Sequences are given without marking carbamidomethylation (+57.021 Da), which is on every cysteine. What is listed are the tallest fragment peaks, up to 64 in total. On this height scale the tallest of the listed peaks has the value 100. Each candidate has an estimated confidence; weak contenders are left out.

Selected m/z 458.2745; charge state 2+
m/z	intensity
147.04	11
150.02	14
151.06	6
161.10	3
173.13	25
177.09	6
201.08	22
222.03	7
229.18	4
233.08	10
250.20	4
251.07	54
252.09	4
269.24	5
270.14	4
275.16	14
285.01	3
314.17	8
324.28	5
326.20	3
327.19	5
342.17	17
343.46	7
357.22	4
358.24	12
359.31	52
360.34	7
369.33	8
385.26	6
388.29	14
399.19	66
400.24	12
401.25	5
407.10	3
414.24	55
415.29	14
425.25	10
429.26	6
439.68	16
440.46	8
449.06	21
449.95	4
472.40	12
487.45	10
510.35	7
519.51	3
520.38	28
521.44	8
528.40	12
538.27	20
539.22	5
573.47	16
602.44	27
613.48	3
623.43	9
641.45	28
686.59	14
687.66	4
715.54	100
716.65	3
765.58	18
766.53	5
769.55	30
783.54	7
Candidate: SILDVIKQ - 99%
Elemental formula: C41H74N10O13; Error: -10.1 ppm; Explained intensity: 36%; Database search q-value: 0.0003; From protein: Quinolinate synthase (nadA, Q9KWZ1); Termini: one end was not made by the enzyme; Residues the ladder does not order: S1-I2
Ion assignments: 147.04 (y1) | 173.13 (a2) | 201.08 (b2) | 275.16 (y2) | 314.17 (b3) | 358.24 (y6(2+)) | 388.29 (y3) | 429.26 (b4) | 487.45 (y4) | 510.35 (b5-H2O) | 528.40 (b5) | 602.44 (y5) | 613.48 (a6) | 623.43 (b6-H2O) | 641.45 (b6) | 715.54 (y6) | 716.65 (y6 iso1) | 769.55 (b7)

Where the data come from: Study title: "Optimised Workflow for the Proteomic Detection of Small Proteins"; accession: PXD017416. The material is from Bacillus subtilis subsp. subtilis str. 168. Recorded for this sample: strain: 168 trp+; material: cells (intracellular proteins); extract: Arg-C digest; method: LTQ Orbitrap Elite, CID. The fragments were produced by CID. Fragment m/z values are accurate only to about 0.5.